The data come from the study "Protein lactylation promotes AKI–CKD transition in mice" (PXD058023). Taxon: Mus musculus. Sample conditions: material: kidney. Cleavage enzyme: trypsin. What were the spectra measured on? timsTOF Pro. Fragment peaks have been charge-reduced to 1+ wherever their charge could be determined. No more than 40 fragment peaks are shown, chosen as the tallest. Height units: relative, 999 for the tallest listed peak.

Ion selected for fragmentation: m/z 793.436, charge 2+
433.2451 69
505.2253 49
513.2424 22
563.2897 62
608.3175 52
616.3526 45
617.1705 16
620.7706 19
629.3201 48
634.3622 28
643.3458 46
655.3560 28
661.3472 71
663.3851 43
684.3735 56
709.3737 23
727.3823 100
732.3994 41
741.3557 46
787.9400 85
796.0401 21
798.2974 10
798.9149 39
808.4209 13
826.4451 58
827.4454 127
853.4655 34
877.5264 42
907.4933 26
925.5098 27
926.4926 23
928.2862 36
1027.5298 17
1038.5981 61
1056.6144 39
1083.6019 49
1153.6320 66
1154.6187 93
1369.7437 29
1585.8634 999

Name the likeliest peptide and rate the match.
AFK[hydroxyisobutyryl]DIVVTINDHK 0.90

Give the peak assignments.
b3 = 433.2451; y4 = 513.2424; y5-H2O = 608.3175; b5-H2O = 643.3458; b5 = 661.3472; y11++ = 684.3735; y6-H2O = 709.3737; y6 = 727.3823; y7-H2O = 808.4209; y7 = 826.4451; y8-H2O = 907.4933; y8 = 925.5098; y9 = 1038.5981; b9-NH3 = 1056.6144; y10 = 1153.6320; precursor = 1585.8634

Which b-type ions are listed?
b3 and b5.

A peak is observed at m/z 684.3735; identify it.
Ion y11++ is the peak at m/z 684.3735: the last 11 residues (KDIVVTINDHK), charge 2+.

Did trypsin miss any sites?
Zero.